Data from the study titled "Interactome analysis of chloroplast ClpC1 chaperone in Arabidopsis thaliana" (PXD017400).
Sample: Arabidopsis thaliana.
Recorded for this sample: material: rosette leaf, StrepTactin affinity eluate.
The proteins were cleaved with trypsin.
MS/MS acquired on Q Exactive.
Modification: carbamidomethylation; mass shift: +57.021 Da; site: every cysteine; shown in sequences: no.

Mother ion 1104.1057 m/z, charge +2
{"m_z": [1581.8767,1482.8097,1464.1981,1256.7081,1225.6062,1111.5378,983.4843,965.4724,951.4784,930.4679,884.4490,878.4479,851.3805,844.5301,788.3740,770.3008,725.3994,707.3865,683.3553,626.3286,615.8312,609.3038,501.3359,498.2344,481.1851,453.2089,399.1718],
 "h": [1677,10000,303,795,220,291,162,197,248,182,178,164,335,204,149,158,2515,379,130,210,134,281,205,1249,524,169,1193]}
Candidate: FVLEHVEEKNVEPLLEGLL
ID confidence: 60%
Ion assignments: y13 (1482.8097) | b6 (725.3994) | y14 (1581.8767) | b6-H2O (707.3865) | b5 (626.3286) | b8-H2O (965.4724) | b8 (983.4843)